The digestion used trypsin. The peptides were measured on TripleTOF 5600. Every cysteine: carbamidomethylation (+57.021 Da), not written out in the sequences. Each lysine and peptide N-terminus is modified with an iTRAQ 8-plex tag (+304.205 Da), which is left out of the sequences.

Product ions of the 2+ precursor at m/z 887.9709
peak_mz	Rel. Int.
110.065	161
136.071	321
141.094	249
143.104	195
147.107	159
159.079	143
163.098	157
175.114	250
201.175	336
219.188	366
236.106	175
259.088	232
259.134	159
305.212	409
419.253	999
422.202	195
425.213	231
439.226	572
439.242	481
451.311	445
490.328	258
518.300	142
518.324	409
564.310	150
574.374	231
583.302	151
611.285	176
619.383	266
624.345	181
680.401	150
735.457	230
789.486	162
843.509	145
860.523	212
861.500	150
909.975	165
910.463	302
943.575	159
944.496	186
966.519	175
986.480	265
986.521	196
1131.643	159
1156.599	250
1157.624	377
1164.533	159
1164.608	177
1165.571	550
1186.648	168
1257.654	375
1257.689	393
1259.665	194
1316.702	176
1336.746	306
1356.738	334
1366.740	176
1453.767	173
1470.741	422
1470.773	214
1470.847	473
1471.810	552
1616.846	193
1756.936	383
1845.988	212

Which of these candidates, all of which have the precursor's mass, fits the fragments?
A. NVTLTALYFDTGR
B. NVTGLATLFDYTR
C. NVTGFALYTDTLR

B, i.e. NVTGLATLFDYTR.

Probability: 99%
Peaks accounted for:
305.21,cleaved tag
419.25,b1
422.20,y3-17
439.23,y3
490.33,a2
518.32,b2
619.38,b3
789.49,b5
860.52,b6
986.48,y8
1156.60,y10
1257.65,y11
1336.75,b10
1356.74,y12